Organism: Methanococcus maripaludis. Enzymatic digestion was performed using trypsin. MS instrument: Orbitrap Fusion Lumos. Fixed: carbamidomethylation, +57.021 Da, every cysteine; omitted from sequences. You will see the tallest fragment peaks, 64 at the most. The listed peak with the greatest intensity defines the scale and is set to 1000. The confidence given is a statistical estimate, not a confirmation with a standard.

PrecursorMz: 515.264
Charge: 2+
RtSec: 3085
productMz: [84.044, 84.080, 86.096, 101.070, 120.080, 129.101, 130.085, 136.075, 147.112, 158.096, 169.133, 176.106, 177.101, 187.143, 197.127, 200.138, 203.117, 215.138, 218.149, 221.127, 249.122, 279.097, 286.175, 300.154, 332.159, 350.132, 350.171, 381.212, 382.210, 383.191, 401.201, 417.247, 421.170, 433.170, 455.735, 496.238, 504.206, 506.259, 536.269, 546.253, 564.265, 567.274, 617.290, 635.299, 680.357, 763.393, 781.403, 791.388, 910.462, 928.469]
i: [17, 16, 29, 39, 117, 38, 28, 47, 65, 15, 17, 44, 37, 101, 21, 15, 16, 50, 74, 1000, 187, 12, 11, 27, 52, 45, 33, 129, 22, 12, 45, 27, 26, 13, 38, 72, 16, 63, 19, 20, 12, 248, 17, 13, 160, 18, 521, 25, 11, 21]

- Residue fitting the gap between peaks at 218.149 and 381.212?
  The gap is 163.063, which matches tyrosine (Y), residue mass 163.063.

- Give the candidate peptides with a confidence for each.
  {"TFTIADYAK": "99%"}

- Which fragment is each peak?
  - 84.08: K-NH3 immonium
- 86.10: L/I immonium
- 120.08: F immonium
- 129.10: y1-H2O
- 130.09: y1-NH3
- 136.08: Y immonium
- 147.11: y1
- 187.14: internal-TI-CO
- 197.13: internal-TI-H2O
- 200.14: y2-H2O
- 215.14: internal-TI
- 218.15: y2
- 221.13: a2
- 249.12: b2
- 279.10: internal-DY
- 286.18: internal-TIA
- 300.15: internal-IAD
- 332.16: b3-H2O
- 350.13: internal-ADY
- 350.17: b3
- 381.21: y3
- 401.20: internal-TIAD
- 421.17: internal-ADYA
- 455.74: y8-H2O++
- 496.24: y4
- 506.26: prec-H2O++
- 567.27: y5
- 680.36: y6
- 763.39: y7-H2O
- 781.40: y7
- 910.46: y8-H2O
- 928.47: y8